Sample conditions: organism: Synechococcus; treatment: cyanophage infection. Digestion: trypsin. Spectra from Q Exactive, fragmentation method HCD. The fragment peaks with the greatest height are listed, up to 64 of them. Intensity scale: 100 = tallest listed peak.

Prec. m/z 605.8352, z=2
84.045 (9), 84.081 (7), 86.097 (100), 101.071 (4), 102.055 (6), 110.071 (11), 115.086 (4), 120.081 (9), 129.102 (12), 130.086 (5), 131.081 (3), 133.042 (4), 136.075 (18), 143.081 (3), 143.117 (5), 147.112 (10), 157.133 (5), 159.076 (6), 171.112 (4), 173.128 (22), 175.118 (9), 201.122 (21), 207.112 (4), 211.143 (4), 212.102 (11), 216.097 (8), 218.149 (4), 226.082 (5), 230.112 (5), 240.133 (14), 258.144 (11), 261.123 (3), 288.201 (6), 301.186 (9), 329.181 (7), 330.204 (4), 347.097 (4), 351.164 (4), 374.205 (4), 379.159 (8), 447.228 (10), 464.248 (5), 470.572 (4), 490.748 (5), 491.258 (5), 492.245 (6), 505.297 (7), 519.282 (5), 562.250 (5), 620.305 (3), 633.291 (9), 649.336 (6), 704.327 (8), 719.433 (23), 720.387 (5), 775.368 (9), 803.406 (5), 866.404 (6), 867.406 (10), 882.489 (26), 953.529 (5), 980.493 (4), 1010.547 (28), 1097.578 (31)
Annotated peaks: y_1 = 147.112, y_2 = 218.149, y_5 = 505.297, y_7 = 719.433, y_8 = 882.489, y_9 = 953.529, y_10 = 1010.547, y_11 = 1097.578, b_2 = 201.122, b_3 = 258.144, b_4 = 329.181, b_5 = 492.245, y_1-H2O = 129.102, y_1-NH3 = 130.086, b_3-H2O = 240.133, a_2 = 173.128, a_4 = 301.186, a_5 = 464.248, internal-SGA = 216.097, internal-SGAY = 379.159, imm K-NH3 = 84.081, imm L/I = 86.097, imm Y = 136.075
ID: ISGAYITSSLAK
Reliability: very strong, 99%
Modified residues: none | Elemental formula: C54H91N13O18 | Precursor error: -3.8 ppm | Bond coverage: 8 of 11 | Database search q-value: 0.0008 | Stretches of unproven order: I6-T7, S8-L10